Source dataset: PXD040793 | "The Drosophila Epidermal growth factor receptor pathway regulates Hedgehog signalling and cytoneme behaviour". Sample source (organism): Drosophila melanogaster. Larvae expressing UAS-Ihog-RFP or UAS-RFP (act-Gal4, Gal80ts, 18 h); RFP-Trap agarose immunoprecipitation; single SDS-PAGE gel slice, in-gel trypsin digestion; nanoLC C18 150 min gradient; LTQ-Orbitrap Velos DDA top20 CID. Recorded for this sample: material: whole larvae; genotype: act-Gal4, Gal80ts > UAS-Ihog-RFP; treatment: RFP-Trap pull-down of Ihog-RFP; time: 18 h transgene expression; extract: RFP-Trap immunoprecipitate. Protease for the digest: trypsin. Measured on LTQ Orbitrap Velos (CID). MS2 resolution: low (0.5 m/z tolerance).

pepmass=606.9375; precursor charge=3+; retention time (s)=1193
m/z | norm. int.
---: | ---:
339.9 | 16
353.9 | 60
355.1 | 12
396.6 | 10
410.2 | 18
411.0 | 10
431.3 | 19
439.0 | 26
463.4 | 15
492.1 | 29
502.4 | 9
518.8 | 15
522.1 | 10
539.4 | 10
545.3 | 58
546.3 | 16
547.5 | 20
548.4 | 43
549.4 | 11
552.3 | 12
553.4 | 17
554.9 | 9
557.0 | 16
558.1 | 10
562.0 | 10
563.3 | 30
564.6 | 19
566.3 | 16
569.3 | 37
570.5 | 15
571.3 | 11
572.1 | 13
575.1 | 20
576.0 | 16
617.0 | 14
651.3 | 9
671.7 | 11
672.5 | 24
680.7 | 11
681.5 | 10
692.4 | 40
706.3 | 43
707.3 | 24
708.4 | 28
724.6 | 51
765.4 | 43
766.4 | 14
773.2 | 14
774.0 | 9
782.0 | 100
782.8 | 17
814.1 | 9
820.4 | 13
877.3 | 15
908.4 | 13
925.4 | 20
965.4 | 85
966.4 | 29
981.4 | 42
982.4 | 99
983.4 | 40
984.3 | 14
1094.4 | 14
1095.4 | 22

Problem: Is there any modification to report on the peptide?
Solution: Yes, it has carbamidomethylation on C9.

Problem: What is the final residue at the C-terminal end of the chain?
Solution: Residue: arginine (R).

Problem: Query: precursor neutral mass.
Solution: By the relation M = (m/z − 1.00728) × 3, M is 1817.791 Da.

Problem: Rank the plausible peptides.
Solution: QQDSQHIGC[Carbamidomethyl]GYNNAAR, 99%

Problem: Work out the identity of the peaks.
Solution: {"431.3": "y4+", "545.3": "y5+", "708.4": "y6+", "765.4": "y7+", "925.4": "y8+", "463.4": "y8++", "982.4": "y9+", "1095.4": "y10+", "548.4": "y10++", "617.0": "y11++", "680.7": "y12++", "724.6": "y13++", "782.0": "y14++", "569.3": "b5-H2O+", "706.3": "b6-H2O+", "518.8": "b9-H2O++", "546.3": "y5+ iso1", "766.4": "y7+ iso1", "983.4": "y9+ iso1"}